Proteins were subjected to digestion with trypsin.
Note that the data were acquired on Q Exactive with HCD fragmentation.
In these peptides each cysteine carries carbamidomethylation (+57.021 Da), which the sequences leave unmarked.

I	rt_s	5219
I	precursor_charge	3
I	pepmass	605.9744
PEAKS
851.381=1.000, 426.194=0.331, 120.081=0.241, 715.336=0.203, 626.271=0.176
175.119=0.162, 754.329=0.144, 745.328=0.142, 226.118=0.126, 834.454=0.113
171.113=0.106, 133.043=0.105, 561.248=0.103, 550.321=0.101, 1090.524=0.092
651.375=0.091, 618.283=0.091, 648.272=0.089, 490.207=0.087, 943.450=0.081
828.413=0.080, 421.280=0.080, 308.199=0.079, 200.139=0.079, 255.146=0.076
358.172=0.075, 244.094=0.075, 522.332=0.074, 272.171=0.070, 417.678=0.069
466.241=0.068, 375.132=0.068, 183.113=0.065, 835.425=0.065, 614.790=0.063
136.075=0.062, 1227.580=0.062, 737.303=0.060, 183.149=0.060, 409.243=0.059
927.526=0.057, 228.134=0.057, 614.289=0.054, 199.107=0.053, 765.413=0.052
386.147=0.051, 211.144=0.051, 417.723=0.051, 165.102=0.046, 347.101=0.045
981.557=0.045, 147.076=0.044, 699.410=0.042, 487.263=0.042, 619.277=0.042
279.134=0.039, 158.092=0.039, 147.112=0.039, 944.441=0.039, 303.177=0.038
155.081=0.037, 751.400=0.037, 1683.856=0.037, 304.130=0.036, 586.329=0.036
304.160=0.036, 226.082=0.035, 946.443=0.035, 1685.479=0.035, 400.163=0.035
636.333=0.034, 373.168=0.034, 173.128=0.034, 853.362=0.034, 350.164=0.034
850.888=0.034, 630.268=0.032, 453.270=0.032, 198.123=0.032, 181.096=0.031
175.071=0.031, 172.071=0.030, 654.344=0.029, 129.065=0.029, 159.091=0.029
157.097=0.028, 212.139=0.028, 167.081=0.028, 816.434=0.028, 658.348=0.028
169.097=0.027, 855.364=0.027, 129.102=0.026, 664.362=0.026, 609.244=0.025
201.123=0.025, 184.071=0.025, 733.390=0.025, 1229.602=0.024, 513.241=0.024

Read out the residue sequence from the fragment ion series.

Precursor: m/z 605.9744; charge: 3+; neutral mass: 1814.901 Da.

y ladder as read from the C-terminus, with water plus a proton (19.018) as the base:
y1 175.119: +156.101 = R
y2 303.177: +128.058 = Q
y3 466.241: +163.064 = Y
y4 626.271: +160.030 = C(+57.02)
y5 754.329: +128.058 = Q
y6 851.381: +97.052 = P
Last y ion to MH+: 964.53 = a stretch that the mass alone does not identify

b fragments, read from the N-terminus, starting with one proton (1.007):
b2 199.107: +198.100 = a gap (could be P + T, in either order)
b4 409.243: +210.136 = a gap (could be L/I + P, in either order)
b5 522.332: +113.089 = L/I
b6 651.375: +129.043 = E
b7 765.413: +114.038 = N

The complement of y 851.381 lies 200.12 from b 765.413: a gap (could be L/I + S, or T + V, in either order)

Together the steps give [gap 198.100][gap 210.136]LEN[gap 200.12]PQCYQR, with each open stretch written as its mass. L = Leu or Ile.

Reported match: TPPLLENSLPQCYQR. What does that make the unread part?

198.100 Da is TP, whose residues add up to 198.100.
210.136 Da is PL, whose residues add up to 210.137.
200.12 Da is SL, whose residues add up to 200.116.
The whole peptide comes to 1814.899 Da, against 1814.901 measured.

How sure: secure
What each peak is:
| m/z | ion |
|---|---|
| 133.043 | imm. C(cam) |
| 136.075 | imm. Y |
| 158.092 | y1-NH3 |
| 171.113 | a2 |
| 175.119 | y1 |
| 181.096 | b2-H2O |
| 199.107 | b2 |
| 303.177 | y2 |
| 308.199 | PPL internal |
| 386.147 | PQC internal |
| 409.243 | b4 |
| 417.678 | y6-NH3 2+ |
| 421.280 | PPLL internal |
| 426.194 | y6 2+ |
| 453.270 | PLLE internal |
| 466.241 | y3 |
| 522.332 | b5 |
| 550.321 | PPLLE internal |
| 609.244 | y4-NH3 |
| 626.271 | y4 |
| 651.375 | b6 |
| 654.344 | PLLENS internal |
| 664.362 | PPLLEN internal |
| 737.303 | y5-NH3 |
| 754.329 | y5 |
| 765.413 | b7 |
| 835.425 | b8-NH3 |
| 851.381 | y6 |
Likely interfering peptide: INEMVHFDLPGQEER (3+), giving b2 228.134, y2 304.160, y5 618.283, y6 715.336, y8 943.450, y10 1227.580